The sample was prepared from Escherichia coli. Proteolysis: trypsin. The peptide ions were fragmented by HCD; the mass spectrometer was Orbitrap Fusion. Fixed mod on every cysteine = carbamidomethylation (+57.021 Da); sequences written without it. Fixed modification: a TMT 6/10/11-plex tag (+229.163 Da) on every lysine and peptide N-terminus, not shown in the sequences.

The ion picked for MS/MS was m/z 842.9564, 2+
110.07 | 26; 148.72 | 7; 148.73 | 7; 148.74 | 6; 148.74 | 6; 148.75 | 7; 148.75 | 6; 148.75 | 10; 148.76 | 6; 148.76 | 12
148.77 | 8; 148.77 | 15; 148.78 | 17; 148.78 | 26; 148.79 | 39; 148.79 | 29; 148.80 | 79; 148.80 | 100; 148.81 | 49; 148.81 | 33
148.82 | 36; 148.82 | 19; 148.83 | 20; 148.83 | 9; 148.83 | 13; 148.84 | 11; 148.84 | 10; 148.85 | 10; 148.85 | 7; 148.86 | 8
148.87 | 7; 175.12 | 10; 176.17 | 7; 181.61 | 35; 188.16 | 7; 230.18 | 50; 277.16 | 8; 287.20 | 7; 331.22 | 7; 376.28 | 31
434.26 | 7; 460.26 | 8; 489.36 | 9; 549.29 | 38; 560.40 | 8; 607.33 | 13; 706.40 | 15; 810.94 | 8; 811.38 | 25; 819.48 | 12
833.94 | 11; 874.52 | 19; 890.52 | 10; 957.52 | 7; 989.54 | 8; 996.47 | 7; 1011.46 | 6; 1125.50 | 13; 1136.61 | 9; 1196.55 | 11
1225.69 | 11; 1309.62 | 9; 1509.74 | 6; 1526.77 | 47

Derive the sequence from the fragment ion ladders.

The precursor appears at m/z 842.9564 with charge 2+; its neutral mass is 1683.898 Da.

y series (read from the C-terminus; start 19.018, water plus a proton):
y1 376.28: +357.26 = K(+229.16)
y2 489.36: +113.08 = L/I
y3 560.40: +71.04 = A
y 874.52: +314.12 = tentatively Q + W, order unknown
y 989.54: +115.02 = D
y 1136.61: +147.07 = F
From the final y ion to the whole peptide (MH+): 548.30 = a gap (residues unknown)

b series, reading in from the N-terminus, initial value a proton (1.007):
b1 287.20: +286.19 = G with the terminal +229.16
b2 434.26: +147.06 = F
b3 549.29: +115.03 = D
b5 811.38: +262.09 = tentatively D + F, or M + M, order unknown
b7 996.47: +185.09 = tentatively A + N, or G + Q, order unknown
b8 1125.50: +129.03 = E
b9 1196.55: +71.05 = A
b10 1309.62: +113.07 = L/I
Last b ion to whole peptide (MH+, less water): 357.27 = K(+229.16)

So far the sequence reads GFDFD[185.09]EALK, with masses in place of the unread parts. I and L are not distinguished.

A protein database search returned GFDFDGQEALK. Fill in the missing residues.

GQ weighs 185.080, for the gap of 185.09.
Whole peptide: calculated 1683.887 Da, measured 1683.898.

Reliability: confident
Peak annotations: 287.20 = b1, 376.28 = y1, 434.26 = b2, 489.36 = y2, 549.29 = b3, 560.40 = y3, 811.38 = b5, 833.94 = parent-H2O²⁺, 874.52 = y6, 989.54 = y7, 996.47 = b7, 1125.50 = b8, 1136.61 = y8, 1196.55 = b9, 1309.62 = b10